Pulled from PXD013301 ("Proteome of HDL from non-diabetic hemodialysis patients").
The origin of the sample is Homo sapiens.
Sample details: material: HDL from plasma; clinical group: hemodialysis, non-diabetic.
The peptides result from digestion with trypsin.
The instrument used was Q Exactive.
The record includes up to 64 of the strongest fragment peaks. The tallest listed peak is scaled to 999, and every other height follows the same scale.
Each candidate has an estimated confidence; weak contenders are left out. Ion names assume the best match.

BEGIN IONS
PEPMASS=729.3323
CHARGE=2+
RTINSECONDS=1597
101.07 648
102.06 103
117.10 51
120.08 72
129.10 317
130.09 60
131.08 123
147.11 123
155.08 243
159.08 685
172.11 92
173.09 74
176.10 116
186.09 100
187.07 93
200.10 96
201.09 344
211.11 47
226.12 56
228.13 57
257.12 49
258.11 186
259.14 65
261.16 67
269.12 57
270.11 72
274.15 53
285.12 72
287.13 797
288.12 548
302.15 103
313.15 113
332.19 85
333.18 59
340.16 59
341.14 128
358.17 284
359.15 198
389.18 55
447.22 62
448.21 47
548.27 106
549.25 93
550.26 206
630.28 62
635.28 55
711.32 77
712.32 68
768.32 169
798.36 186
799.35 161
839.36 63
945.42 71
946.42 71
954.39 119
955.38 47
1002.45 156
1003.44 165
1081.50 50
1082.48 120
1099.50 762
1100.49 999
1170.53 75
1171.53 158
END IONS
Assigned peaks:
* 147.11 = y1
* 261.16 = y2
* 332.19 = y3
* 447.22 = y4
* 548.27 = y5
* 711.32 = y6
* 798.36 = y7
* 1002.45 = y9
* 1099.50 = y10
* 550.26 = y10 2+
* 1170.53 = y11
* 159.08 = b2
* 287.13 = b3
* 358.17 = b4
* 129.10 = y1-H2O
* 130.09 = y1-NH3
* 1082.48 = y10-NH3
* 269.12 = b3-H2O
* 270.11 = b3-NH3
* 340.16 = b4-H2O
* 341.14 = b4-NH3
* 131.08 = a2
* 259.14 = a3
* 155.08 = internal-PG
* 172.11 = internal-QA-CO
* 186.09 = internal-GQ
* 187.07 = internal-DA
* 200.10 = internal-QA
* 226.12 = internal-APG
* 257.12 = internal-GQA
* 288.12 = internal-TDA
* 302.15 = internal-PGF
* 389.18 = internal-PGFS
* 101.07 = imm. Q
* 120.08 = imm. F
* 1003.44 = y9 M+1
* 1171.53 = y11 M+1
Possible sequences: {"TGQAPGFSYTDANK isolated at M+1": "40%", "TGQ(+0.98)APGFSYTDANK": "35%"}
The 1 Da shift has two readings: isotope or deamidation.